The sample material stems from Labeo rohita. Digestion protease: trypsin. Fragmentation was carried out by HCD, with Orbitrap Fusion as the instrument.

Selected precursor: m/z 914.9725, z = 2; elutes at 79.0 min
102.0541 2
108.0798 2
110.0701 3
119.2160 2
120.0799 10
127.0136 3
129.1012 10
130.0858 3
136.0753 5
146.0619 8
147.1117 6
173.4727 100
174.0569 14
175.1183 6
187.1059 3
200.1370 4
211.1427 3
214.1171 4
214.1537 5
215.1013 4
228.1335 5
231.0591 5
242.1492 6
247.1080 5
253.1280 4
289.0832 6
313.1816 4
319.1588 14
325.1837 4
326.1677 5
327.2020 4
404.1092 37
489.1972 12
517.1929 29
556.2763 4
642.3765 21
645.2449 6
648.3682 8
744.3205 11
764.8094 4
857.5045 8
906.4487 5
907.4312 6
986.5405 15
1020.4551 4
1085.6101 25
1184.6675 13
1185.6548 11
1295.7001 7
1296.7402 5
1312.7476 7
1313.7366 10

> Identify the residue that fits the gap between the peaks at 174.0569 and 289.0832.
Gap: 115.0263 | Match: aspartate (D) | Residue mass: 115.0269

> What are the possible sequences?
[+42.0106]-MDDIQVVESKPLIGDK, very high, 99%

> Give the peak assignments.
102.0541 (immonium E); 129.1012 (y1-H2O); 130.0858 (y1-NH3); 146.0619 (a1); 147.1117 (y1); 174.0569 (b1); 200.1370 (internal QV-CO); 211.1427 (internal PL); 214.1537 (internal IQ-CO); 228.1335 (internal QV); 231.0591 (internal DD); 242.1492 (internal IQ); 289.0832 (b2); 319.1588 (y3); 327.2020 (internal QVV); 404.1092 (b3); 489.1972 (a4); 517.1929 (b4); 642.3765 (y6); 645.2449 (b5); 744.3205 (b6); 857.5045 (y8); 906.4487 (precursor-NH3^2); 986.5405 (y9); 1085.6101 (y10); 1295.7001 (y12-NH3); 1312.7476 (y12)

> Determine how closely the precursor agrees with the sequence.
Error +0.9 ppm vs. calculated m/z 914.9717.